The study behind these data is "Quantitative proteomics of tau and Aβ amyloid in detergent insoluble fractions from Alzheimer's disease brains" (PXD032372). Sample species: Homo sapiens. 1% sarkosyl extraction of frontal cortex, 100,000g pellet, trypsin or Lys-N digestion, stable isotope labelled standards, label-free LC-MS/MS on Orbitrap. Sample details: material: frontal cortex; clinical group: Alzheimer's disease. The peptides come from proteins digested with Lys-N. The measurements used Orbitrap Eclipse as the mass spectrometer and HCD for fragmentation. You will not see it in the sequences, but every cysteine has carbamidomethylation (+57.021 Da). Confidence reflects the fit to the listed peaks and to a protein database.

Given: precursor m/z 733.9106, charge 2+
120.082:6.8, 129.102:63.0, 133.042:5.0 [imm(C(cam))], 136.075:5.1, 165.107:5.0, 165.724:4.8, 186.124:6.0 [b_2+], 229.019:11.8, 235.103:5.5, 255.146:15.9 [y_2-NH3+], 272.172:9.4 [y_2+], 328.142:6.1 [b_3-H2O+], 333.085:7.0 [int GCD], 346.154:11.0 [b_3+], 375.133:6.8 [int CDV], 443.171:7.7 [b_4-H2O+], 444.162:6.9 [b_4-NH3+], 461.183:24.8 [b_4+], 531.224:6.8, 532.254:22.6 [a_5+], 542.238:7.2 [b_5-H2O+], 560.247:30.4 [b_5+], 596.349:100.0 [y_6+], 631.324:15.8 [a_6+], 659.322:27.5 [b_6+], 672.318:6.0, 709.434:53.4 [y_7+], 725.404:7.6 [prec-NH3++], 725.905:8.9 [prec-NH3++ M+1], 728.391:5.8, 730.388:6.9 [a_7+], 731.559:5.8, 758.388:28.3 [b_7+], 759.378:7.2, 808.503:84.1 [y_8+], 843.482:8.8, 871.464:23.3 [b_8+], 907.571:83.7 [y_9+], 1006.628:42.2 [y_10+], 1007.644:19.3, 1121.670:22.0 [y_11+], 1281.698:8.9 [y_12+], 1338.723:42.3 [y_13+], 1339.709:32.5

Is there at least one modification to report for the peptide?
Nope.

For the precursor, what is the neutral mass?
Computed: 1465.807 Da. Method: (m/z − 1.00728) × 2.

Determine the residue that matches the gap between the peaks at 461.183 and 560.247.
Gap: 99.064 | Match: valine (V) | Residue mass: 99.068

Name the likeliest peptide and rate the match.
KGCDVVVIPAGVPR - 99%

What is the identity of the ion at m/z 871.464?
That's b_8+ at m/z 871.464, in other words the first 8 residues (KGCDVVVI), charge 1+.